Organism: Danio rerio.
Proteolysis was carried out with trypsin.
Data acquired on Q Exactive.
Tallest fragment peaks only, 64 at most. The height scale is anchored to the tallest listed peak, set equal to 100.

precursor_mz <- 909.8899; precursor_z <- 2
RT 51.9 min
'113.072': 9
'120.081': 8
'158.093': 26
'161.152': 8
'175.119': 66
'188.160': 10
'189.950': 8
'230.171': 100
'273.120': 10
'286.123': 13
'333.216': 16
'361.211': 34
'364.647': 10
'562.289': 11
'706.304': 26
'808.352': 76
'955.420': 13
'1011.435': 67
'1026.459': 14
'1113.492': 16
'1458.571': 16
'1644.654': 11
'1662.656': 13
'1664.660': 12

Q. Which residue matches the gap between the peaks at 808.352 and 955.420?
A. Delta = 147.068; match: phenylalanine (F) (residue mass 147.068).

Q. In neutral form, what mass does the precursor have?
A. The calculation (m/z − 1.00728) × 2 returns 1817.765 Da.

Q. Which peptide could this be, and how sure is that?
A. (+229.16)-MSGGMDFASPMGMDR - 99%

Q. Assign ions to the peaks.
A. {"120.081": "F immonium", "158.093": "y1-NH3", "175.119": "y1", "230.171": "intact tag", "273.120": "y2-NH3", "286.123": "int. PMG", "333.216": "a1", "361.211": "b1", "562.289": "b4", "706.304": "y6", "808.352": "b6", "955.420": "b7", "1011.435": "y9", "1026.459": "b8", "1113.492": "b9", "1458.571": "y14"}

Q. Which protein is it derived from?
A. Heterogeneous nuclear ribonucleoprotein M (hnrnpm, F1R2E0), residues 543 to 557.

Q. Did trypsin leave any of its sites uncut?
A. No missed sites.